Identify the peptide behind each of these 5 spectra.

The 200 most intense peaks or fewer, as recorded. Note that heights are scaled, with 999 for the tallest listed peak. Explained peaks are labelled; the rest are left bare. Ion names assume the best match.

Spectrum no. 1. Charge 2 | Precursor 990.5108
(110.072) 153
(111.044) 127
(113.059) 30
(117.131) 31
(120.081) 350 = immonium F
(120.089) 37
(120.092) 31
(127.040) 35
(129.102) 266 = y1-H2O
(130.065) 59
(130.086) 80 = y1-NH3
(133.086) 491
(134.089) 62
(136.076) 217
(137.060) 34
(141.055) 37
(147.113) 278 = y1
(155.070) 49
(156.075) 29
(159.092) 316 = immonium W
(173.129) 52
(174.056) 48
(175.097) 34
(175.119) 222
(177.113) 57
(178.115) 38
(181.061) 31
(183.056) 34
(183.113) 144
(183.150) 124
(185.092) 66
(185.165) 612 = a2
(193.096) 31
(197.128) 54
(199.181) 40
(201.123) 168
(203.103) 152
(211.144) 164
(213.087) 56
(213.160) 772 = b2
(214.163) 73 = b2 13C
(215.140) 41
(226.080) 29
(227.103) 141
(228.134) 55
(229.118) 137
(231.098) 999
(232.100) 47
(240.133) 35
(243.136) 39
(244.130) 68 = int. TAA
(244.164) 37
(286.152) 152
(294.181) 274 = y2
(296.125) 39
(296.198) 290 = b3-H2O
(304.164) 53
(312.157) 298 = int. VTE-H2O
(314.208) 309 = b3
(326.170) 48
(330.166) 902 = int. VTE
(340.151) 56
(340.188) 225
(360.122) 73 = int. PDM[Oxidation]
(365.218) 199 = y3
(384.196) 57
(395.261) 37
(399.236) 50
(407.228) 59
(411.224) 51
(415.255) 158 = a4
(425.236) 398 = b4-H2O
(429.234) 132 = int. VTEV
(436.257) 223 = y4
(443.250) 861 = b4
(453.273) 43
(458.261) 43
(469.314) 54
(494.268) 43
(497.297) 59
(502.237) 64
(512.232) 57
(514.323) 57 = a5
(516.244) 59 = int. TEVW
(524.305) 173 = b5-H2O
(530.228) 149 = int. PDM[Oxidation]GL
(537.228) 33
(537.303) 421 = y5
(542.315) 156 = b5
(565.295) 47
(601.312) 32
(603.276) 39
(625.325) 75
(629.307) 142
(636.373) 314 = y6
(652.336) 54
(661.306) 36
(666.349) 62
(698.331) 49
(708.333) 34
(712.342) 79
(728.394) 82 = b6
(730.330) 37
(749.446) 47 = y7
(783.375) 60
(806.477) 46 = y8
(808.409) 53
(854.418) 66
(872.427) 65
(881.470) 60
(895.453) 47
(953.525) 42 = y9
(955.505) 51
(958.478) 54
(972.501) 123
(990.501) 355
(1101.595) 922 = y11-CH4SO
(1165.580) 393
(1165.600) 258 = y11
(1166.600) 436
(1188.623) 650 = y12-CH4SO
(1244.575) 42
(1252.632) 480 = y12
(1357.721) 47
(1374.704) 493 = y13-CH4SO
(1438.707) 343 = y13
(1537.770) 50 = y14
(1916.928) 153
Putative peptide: LVTEVWSPDM[Oxidation]GLVTAAFK (0.99)

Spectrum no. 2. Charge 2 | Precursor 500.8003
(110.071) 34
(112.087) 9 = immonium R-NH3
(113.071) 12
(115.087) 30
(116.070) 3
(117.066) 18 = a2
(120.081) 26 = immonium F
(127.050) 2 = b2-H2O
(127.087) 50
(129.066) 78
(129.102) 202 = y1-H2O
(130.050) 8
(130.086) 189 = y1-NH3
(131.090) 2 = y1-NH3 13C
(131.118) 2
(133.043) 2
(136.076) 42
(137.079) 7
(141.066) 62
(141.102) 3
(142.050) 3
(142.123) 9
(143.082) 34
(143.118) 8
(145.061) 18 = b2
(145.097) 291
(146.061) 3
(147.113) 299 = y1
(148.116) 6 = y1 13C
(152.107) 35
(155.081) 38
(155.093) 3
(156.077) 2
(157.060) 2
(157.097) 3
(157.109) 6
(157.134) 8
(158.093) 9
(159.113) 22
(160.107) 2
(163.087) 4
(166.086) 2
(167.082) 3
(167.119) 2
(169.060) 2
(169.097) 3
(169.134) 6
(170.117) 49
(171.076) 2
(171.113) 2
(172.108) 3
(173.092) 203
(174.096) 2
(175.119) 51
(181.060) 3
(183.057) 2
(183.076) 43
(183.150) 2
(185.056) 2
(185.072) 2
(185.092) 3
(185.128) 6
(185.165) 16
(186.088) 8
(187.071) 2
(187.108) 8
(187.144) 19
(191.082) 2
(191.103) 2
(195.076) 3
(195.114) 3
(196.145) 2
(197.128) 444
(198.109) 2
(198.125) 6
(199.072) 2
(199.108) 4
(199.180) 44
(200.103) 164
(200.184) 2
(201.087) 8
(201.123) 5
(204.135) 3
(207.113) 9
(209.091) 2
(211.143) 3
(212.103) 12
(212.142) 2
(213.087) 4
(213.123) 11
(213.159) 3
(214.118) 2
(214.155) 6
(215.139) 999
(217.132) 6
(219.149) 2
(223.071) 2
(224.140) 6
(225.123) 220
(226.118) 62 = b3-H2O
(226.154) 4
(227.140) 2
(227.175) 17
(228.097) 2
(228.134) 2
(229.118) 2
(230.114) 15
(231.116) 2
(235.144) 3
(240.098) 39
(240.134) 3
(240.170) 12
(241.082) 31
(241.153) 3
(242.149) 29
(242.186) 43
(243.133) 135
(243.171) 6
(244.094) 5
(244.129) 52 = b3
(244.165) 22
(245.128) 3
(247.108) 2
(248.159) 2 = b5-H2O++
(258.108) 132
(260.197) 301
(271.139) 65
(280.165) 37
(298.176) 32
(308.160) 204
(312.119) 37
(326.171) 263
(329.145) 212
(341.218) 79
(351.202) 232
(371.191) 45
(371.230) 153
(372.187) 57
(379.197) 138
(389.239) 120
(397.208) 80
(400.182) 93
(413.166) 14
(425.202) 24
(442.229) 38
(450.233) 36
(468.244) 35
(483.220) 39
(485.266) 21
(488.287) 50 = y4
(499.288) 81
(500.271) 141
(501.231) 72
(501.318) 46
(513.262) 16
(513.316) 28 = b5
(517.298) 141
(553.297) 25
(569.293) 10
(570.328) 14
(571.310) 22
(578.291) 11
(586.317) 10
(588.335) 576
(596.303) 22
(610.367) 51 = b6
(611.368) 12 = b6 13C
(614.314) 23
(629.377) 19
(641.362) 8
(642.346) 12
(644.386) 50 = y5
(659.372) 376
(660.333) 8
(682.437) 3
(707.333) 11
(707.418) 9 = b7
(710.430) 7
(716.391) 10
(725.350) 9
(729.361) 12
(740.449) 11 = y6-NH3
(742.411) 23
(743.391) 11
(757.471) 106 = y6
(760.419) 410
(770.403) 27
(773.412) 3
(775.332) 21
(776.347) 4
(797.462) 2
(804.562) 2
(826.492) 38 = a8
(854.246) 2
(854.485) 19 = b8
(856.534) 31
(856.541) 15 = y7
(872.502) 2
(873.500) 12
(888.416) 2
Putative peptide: GSVIRPPFK (0.90)

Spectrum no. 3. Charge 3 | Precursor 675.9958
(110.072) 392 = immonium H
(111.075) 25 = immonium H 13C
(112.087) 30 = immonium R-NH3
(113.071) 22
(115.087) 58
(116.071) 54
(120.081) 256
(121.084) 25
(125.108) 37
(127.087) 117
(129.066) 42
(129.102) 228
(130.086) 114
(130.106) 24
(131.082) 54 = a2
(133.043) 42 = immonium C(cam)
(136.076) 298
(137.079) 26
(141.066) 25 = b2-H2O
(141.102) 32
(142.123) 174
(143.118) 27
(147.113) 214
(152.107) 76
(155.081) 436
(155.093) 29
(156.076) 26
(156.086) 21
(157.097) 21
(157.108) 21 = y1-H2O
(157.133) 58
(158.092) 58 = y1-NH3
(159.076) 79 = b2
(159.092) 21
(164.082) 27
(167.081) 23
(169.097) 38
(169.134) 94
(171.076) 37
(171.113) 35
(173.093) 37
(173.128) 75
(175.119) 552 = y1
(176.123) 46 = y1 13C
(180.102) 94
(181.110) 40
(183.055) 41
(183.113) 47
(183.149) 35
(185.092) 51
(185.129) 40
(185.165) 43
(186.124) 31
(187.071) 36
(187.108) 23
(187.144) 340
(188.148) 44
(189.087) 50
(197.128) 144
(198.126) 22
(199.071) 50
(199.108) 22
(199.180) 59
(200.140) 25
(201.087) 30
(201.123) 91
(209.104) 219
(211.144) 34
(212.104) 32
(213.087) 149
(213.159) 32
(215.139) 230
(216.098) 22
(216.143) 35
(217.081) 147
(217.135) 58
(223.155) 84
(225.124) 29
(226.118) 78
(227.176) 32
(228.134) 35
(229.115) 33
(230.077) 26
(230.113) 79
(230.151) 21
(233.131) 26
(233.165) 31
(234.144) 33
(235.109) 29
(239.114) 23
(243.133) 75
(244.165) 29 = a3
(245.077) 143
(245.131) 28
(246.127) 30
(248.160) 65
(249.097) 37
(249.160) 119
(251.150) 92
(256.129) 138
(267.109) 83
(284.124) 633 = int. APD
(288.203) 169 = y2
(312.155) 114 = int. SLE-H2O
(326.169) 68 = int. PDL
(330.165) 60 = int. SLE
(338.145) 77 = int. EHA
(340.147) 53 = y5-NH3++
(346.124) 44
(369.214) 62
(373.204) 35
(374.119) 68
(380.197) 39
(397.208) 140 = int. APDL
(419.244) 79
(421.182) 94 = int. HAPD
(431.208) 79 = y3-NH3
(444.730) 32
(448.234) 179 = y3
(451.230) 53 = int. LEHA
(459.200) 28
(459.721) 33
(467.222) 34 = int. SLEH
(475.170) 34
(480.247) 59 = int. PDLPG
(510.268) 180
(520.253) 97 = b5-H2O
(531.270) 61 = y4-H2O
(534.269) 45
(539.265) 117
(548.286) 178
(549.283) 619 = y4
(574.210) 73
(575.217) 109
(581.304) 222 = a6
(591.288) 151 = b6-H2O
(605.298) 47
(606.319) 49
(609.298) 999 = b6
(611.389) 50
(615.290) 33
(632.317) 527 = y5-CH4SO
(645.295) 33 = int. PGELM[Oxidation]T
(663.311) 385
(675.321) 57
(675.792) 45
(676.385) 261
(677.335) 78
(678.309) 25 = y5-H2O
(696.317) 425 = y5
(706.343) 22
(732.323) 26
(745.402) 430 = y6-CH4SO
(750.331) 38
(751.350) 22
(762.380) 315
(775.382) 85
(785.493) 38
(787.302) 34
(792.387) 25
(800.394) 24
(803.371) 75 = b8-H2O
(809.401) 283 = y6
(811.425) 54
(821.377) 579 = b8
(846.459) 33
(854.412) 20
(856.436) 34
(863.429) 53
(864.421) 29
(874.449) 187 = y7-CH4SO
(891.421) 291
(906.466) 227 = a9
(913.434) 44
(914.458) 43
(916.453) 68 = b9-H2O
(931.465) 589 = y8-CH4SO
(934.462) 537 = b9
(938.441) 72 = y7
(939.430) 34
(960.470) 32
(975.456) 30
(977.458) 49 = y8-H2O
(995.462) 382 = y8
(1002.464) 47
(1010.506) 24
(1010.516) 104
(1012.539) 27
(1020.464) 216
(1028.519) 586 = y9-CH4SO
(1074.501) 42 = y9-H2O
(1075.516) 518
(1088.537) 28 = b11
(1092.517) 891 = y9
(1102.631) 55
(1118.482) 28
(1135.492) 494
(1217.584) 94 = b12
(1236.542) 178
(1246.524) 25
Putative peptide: ASLEHAPDLPGELM[Oxidation]TC[Carbamidomethyl]LR (0.99)

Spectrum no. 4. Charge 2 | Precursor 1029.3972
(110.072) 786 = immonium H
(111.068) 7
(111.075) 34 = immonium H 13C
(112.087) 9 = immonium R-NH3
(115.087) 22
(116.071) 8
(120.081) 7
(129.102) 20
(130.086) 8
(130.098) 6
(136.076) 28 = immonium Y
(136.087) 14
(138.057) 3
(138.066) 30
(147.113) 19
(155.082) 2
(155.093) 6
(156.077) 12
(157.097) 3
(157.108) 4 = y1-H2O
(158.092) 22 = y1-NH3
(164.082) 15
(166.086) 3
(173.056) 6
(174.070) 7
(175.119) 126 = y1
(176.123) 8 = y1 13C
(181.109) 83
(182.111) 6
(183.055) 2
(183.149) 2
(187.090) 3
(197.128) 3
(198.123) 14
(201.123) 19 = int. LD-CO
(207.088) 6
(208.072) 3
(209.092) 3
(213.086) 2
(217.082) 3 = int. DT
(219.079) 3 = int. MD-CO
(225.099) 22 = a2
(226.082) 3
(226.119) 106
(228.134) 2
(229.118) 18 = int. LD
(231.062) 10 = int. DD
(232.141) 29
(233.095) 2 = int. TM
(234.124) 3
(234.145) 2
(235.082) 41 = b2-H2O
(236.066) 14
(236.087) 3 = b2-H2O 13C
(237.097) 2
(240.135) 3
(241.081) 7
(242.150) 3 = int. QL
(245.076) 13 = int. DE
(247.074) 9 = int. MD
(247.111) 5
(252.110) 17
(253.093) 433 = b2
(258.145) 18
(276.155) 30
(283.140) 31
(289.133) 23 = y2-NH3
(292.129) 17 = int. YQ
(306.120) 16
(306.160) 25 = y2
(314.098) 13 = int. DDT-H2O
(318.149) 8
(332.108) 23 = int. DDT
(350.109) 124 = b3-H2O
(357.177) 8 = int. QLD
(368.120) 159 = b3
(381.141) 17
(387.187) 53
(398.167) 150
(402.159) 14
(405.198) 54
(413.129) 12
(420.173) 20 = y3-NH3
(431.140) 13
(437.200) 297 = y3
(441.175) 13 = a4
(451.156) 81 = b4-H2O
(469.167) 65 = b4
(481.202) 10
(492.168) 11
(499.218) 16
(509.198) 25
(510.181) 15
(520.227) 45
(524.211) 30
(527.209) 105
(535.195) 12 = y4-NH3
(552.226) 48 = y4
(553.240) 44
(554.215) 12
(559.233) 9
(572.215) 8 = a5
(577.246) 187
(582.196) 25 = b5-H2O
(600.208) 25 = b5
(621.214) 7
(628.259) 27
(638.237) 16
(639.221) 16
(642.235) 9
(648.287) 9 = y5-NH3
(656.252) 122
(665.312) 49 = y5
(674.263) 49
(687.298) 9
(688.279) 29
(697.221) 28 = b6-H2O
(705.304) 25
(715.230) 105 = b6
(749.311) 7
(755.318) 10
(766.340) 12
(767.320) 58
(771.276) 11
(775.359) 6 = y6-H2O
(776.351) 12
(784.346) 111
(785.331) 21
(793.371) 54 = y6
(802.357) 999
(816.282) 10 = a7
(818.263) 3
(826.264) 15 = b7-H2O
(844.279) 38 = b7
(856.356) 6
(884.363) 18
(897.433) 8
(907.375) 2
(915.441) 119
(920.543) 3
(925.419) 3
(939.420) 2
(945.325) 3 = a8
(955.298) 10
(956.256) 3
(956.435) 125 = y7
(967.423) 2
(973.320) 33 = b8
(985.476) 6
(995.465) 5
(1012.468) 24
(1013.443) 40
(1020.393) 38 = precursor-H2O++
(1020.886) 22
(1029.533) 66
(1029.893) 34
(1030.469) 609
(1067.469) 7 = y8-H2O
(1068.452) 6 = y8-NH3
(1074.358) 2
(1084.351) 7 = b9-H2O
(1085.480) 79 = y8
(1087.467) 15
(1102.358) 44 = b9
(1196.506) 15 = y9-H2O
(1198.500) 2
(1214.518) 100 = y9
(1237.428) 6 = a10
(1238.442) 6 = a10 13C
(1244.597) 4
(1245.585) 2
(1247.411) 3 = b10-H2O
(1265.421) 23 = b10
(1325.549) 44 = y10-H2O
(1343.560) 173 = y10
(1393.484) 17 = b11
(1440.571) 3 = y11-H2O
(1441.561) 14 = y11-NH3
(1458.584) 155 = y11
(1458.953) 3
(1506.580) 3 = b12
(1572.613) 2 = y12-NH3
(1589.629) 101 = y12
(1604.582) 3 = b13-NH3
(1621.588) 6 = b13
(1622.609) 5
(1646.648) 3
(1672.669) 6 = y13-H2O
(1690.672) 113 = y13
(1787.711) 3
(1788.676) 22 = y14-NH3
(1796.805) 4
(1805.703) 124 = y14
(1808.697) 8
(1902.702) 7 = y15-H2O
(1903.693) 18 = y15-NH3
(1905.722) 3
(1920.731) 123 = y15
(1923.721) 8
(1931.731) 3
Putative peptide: HDDTMDEEEYQLDMMR (0.99)

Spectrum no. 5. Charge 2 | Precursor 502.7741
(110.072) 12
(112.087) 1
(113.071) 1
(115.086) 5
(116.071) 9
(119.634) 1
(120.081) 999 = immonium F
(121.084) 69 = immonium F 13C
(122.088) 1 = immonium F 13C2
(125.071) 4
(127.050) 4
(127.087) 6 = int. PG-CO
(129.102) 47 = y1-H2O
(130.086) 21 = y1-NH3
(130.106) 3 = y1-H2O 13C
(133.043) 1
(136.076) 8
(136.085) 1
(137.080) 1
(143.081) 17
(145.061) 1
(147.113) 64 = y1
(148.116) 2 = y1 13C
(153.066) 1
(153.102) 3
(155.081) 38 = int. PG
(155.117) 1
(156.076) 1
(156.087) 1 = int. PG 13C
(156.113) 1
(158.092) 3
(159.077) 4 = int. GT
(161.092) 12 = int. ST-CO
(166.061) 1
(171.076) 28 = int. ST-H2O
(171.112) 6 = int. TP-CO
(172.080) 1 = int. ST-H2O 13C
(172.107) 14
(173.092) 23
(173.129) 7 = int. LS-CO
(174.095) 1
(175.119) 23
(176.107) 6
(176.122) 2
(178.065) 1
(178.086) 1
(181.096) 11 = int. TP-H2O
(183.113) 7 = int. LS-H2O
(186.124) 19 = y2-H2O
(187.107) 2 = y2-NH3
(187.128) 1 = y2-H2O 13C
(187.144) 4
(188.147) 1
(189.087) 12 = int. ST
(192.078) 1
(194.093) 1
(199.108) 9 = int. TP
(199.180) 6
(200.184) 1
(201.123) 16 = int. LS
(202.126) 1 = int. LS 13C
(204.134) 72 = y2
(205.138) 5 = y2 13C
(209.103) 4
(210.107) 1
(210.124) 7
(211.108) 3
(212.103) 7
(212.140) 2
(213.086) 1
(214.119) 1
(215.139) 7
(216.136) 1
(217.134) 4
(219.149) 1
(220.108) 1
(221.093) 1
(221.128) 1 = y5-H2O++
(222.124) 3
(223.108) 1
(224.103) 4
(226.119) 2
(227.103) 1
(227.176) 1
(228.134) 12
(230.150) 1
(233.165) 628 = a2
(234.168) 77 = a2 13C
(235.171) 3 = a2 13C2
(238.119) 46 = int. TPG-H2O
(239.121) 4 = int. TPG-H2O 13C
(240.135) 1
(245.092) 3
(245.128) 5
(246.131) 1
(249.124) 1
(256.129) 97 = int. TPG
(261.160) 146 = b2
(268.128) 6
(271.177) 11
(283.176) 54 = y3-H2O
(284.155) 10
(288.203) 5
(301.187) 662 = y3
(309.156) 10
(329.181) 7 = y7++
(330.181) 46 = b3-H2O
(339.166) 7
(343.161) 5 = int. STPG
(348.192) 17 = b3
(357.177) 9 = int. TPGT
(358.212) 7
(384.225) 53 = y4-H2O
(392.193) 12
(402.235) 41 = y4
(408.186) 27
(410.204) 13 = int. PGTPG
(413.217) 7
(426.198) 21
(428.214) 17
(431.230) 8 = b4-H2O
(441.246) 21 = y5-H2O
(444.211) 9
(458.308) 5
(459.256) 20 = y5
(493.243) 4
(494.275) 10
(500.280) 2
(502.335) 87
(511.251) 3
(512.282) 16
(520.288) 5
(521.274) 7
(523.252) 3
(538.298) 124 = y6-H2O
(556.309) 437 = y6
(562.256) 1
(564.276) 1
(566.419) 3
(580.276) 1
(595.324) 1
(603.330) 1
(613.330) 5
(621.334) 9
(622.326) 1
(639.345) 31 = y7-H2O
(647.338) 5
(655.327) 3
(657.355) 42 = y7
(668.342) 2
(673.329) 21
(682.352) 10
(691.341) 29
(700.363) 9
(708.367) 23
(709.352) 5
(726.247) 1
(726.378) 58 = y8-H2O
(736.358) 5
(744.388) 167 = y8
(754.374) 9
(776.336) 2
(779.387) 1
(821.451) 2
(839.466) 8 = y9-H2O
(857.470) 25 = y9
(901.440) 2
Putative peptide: FLSTPGTPGK (0.99)

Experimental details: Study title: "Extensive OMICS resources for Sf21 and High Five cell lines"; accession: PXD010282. The study's record names Spodoptera frugiperda and Trichoplusia ni. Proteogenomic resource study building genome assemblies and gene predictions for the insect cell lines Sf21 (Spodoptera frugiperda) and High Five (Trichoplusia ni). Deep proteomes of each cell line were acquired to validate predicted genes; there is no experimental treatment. The digesting enzyme was trypsin. Where isotope peaks gave a fragment's charge, it was converted to its singly charged m/z.